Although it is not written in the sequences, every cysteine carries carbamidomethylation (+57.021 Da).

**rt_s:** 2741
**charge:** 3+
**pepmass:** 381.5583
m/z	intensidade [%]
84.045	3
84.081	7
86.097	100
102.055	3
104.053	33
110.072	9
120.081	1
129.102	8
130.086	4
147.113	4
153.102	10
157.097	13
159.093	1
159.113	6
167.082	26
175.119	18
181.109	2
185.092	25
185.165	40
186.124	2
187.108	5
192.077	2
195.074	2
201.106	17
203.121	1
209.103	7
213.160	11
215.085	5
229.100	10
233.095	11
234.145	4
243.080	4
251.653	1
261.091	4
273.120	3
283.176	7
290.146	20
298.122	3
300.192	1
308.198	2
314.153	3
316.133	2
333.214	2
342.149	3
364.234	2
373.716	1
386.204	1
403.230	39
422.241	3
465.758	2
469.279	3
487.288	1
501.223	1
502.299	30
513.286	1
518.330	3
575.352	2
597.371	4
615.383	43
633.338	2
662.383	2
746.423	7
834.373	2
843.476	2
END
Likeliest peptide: IVSPMPGKVSK
ID confidence: 0.99
PTMs: none
Calculated mass: 1141.6529 Da
Error: +0.1 ppm
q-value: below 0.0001
From protein: Methylcrotonoyl-coa carboxylase biotinylated subunitprotein-like protein (LtaPh_3136200, A0A640KPA4)
Species: Leishmania tarentolae
Measured neutral mass: 1141.653 Da
Fragment assignments:
Imm-L/I: 86.10
y6: 615.38
a2: 185.17
Imm-M: 104.05
int SP-18: 167.08
int SP: 185.09
int PM-28: 201.11
int SP-28: 157.10
b2: 213.16
int PM: 229.10
y1-18: 129.10
y7: 746.42
Imm-K-17: 84.08
int PGK: 283.18
int VS-28: 159.11
int VS: 187.11
y1: 147.11
y6-18: 597.37
y2: 234.15
y1-17: 130.09
y5: 518.33
int SPM-18: 298.12
int PGKVS: 469.28
y8^2: 422.24
y6^2: 308.20
y3: 333.21
y8: 843.48
int SPM: 316.13
y9^2: 465.76
int GK: 186.12
b3: 300.19
y7^2: 373.72

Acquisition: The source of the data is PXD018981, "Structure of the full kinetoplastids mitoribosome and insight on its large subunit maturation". Species listed for the study: Leishmania tarentolae and Trypanosoma cruzi cruzi. Digestion of the proteins employed trypsin. Instrument used: Q Exactive. Fragmentation used: HCD.